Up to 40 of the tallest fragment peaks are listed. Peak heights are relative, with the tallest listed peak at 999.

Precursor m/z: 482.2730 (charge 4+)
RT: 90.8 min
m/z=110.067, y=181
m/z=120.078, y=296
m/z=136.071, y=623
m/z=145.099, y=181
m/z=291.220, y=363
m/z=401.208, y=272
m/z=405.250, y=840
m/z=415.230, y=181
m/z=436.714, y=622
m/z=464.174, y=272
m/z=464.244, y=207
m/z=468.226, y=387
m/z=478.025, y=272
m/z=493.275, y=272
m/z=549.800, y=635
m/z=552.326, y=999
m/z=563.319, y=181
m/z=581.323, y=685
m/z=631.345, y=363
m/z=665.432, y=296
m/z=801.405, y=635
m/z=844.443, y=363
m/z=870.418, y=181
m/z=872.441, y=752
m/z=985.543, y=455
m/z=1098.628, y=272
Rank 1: [+144.1021]-EHGLYGALLYLFNK[+144.1021]
Confidence in the match: almost certain
Alternatives: nothing close
Modifications: an iTRAQ 4-plex tag on the N-terminus and an iTRAQ 4-plex tag on K14; Calculated monoisotopic mass: 1925.0655 Da; Precursor mass error: -1.3 ppm; Backbone bonds with an ion: 9 of 13; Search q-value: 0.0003; Order taken from the database: E1-G3, Y5-G6
Peaks accounted for: 120.078 -> immonium F | 291.220 -> y(1) | 401.208 -> b(6)++ | 405.250 -> y(2) | 436.714 -> b(7)++ | 468.226 -> b(3) | 478.025 -> p-NH3++++ | 549.800 -> b(9)++ | 552.326 -> y(3) | 581.323 -> b(4) | 631.345 -> b(10)++ | 801.405 -> b(6) | 844.443 -> a(7) | 872.441 -> b(7) | 1098.628 -> b(9)

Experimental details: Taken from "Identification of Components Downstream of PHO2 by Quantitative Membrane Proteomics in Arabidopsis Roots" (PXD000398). The biological source of the sample is Arabidopsis thaliana. Sample conditions: material: root; fraction: SCX fraction 48. Cleavage enzyme: trypsin. The measurements were made on TripleTOF 5600.